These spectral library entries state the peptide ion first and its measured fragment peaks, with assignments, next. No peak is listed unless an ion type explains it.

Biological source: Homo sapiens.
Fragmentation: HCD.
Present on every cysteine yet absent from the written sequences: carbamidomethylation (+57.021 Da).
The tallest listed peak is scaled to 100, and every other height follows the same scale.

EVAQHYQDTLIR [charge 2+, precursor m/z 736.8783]
110.071	22	immonium H
136.076	3	immonium Y
175.119	32	y(1)
200.103	9	int AQ
201.124	38	a(2)
211.108	8	b(2)-H2O
229.118	21	b(2)
266.125	3	int QH
271.177	7	y(2)-NH3
273.135	6	int HY-CO
282.145	13	b(3)-H2O
288.203	6	y(2)
299.171	8	int VAQ
300.156	8	b(3)
301.130	8	int HY
337.162	9	int AQH
401.287	7	y(3)
410.203	4	b(4)-H2O
428.214	4	b(4)
429.187	3	int QHY
502.335	47	y(4)
523.275	51	y(8)++
537.279	12	a(5)
544.216	6	int HYQD
547.262	8	b(5)-H2O
565.274	11	b(5)
578.299	16	y(9)-H2O++
578.791	15	y(9)-NH3++
587.304	3	y(9)++
617.362	17	y(5)
622.823	19	y(10)++
672.356	6	y(11)++
710.325	3	b(6)-H2O
727.409	4	y(6)-H2O
727.874	21	parent-H2O++
745.421	46	y(6)
891.457	4	y(7)-NH3
908.484	100	y(7)
971.422	4	b(8)
1027.529	3	y(8)-H2O
1028.518	3	y(8)-NH3
1045.543	70	y(8)
1156.575	7	y(9)-NH3
1173.602	16	y(9)
1244.639	22	y(10)
Reliability: confident